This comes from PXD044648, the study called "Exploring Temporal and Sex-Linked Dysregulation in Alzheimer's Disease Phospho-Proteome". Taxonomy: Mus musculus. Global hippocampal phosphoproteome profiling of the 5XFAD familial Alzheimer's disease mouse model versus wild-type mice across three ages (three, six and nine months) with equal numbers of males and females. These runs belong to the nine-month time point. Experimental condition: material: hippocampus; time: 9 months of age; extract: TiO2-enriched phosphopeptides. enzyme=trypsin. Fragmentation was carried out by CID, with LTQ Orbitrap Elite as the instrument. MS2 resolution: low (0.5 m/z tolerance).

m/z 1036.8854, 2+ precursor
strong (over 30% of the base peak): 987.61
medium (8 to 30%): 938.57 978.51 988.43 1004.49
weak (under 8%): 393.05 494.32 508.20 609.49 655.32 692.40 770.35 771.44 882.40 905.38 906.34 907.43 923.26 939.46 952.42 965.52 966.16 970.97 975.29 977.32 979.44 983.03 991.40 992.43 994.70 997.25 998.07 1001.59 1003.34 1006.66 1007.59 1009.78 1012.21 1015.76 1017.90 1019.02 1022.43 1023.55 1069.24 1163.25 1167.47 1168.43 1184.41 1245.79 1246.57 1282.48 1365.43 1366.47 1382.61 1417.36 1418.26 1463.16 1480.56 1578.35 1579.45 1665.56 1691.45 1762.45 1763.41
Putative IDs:
1) QTGYGWIC(cam)QEC(cam)DS(ph)SSSK (35%)
2) QTGYGWIC(cam)QEC(cam)DSS(ph)SSK (20%)
3) QTGYGWIC(cam)QEC(cam)DSSSS(ph)K (15%)
4) QTGYGWIC(cam)QEC(cam)DSSS(ph)SK (15%)
Source protein: PHD finger protein 14 (Phf14, Q9D4H9)
Organism: Mus musculus
Observed mass: 2071.756 Da
Ions assigned (top candidate): a8 = 938.57, parent-H3PO4++ = 987.61, y11-H3PO4 = 1282.48, b11-H2O = 1365.43, b12-H2O = 1480.56, b13 = 1665.56